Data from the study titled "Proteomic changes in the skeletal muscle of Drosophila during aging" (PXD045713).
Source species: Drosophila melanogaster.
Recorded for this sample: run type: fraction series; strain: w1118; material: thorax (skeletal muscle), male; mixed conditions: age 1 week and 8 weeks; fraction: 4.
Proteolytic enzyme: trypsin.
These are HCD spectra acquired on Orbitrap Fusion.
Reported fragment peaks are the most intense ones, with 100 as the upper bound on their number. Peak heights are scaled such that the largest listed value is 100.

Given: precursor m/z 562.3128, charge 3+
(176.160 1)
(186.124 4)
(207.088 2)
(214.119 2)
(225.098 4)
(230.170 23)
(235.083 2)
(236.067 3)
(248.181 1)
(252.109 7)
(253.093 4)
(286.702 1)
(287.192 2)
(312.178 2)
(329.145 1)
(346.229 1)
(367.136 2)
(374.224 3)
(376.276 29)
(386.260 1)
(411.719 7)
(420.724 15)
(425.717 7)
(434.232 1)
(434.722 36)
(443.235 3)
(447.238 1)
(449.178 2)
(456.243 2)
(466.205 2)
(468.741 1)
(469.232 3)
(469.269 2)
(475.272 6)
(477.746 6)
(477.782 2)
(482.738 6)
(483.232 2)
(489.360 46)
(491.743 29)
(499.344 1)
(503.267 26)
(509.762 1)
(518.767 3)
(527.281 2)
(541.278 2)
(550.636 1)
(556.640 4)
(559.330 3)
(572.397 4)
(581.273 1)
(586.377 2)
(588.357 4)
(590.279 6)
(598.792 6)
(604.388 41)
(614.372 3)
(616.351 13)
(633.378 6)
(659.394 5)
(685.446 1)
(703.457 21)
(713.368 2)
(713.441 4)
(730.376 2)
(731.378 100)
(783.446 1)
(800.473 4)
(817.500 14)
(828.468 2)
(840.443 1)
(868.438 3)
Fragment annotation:
376.276  y1 +K[+229.1629]
489.360  y2 +L
604.388  y3 +D
703.457  y4 +V
817.500  y5 +N
477.782  y6^2+ +H
287.192  b1 +[+229.1629]-G
374.224  b2 +S
503.267  b3 +E
616.351  b4 +L
731.378  b5 +D
868.438  b6 +H
434.722  b6^2+
491.743  b7^2+ +N
541.278  b8^2+ +V
598.792  b9^2+ +D
586.377  y3-H2O
685.446  y4-H2O
800.473  y5-NH3
469.269  y6-NH3^2+
713.368  b5-H2O
425.717  b6-H2O^2+
482.738  b7-H2O^2+
483.232  b7-NH3^2+
590.279  b9-NH3^2+
346.229  a2
475.272  a3
588.357  a4
840.443  a6
556.640  parent-NH3^3+
186.124  NV-CO internal
214.119  NV internal
225.098  DH-CO internal
252.109  HN internal
253.093  DH internal
329.145  NVD internal
367.136  DHN internal
466.205  DHNV internal
230.170  tag ion
Top hit: [+229.1629]-GSELDHNVDLK[+229.1629] (prob. 99%)
PTMs: a TMT 6/10/11-plex tag on the N-terminus and a TMT 6/10/11-plex tag on K11; Chemical formula: C67[13C]8H123N17[15N]2O24; Calculated mass: 1683.9197 Da; Matched intensity: 83%; From protein: Fumarylacetoacetase (Faa, Q9VZI8); Stretches of unproven order: none